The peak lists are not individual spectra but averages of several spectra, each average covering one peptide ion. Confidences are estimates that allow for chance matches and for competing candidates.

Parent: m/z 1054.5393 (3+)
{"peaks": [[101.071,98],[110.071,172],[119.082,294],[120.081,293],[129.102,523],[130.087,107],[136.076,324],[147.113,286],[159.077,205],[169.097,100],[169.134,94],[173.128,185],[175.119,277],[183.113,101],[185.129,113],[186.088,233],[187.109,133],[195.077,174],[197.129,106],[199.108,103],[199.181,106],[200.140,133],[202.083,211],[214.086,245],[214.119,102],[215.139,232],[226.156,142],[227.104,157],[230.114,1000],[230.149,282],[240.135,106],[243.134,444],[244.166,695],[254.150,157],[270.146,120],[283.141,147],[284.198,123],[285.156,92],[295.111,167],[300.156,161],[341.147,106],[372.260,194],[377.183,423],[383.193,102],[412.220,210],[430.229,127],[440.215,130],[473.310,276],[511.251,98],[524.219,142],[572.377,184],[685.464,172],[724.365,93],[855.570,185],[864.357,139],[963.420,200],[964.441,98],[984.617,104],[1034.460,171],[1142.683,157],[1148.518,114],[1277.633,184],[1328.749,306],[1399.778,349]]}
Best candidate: TQFM(+15.99)GPEGVANVSLSN(+0.98)IAGESAEGLLVTKPK (prob. 0.80); or TQFM(+15.99)GPEGVAN(+0.98)VSLSNIAGESAEGLLVTKPK (prob. 0.15)
Too few site-determining ions to place the modification firmly.
Organism: Escherichia coli
Explained peaks, taking the likeliest candidate: imm Q at 101.071; imm F at 120.081; y1-H2O at 129.102; y1-NH3 at 130.087; y1 at 147.113; internal SA at 159.077; internal VS-H2O at 169.097; internal IA at 185.129; internal AN at 186.088; internal VS at 187.109; internal PE-CO at 199.108; internal NV at 214.119; y2-H2O at 226.156; internal PE at 227.104; b2 at 230.114; internal TK at 230.149; y2 at 244.166; internal GLL at 284.198; internal VAN at 285.156; internal FM(+15.99) at 295.111; internal N(+0.98)IA at 300.156; internal GPEG at 341.147; y3 at 372.260; b3 at 377.183; internal PEGV at 383.193; y4 at 473.310; b4 at 524.219; y5 at 572.377; y6 at 685.464; y8 at 855.570; b8 at 864.357; b9 at 963.420; y9 at 984.617; b10 at 1034.460; y11 at 1142.683; b11 at 1148.518; y13 at 1328.749; y14 at 1399.778

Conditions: Organism(s): Escherichia coli. Fragmentation technique: HCD.